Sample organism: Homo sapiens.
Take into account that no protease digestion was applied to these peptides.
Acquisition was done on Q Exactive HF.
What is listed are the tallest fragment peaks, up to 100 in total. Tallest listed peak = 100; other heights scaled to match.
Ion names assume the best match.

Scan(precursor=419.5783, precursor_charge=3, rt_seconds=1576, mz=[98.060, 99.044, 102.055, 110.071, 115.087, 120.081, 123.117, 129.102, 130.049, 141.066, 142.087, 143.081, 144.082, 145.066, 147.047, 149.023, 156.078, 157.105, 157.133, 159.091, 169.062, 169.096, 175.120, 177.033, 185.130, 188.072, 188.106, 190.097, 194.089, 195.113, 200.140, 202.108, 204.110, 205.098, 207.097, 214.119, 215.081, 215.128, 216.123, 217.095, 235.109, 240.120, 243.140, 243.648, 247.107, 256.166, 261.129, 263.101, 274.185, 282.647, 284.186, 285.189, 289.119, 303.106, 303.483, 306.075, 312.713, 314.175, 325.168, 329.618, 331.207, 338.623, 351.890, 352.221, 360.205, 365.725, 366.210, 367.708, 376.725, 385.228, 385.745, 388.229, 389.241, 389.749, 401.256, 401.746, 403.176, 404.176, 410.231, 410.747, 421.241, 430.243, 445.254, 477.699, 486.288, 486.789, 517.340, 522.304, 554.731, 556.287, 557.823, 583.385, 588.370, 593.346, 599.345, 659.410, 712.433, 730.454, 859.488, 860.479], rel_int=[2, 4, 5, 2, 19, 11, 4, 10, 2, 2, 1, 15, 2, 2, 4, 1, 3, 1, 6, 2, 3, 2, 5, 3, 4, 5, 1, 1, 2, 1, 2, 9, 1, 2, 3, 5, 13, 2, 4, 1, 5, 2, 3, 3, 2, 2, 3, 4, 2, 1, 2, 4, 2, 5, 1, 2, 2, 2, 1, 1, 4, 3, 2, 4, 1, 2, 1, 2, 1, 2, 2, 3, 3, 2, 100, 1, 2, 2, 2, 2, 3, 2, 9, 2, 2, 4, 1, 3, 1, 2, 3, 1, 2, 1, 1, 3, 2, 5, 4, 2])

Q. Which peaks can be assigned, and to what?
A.
y3 389.24
y4 517.34
y5 588.37
y6 659.41
y7 730.45
y7²⁺ 365.73
y8 859.49
y8²⁺ 430.24
y9²⁺ 486.79
y10²⁺ 522.30
y11²⁺ 557.82
y12²⁺ 593.35
b2 143.08
b3 214.12
y1-H2O 130.05
y7-H2O 712.43
y8-H2O²⁺ 421.24
a2 115.09
imm E 102.06

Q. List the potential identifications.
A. AAAAIEAAAKKLE 99%

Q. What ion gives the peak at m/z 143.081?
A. m/z 143.081: b2, the first 2 residues (AA), charge 1+.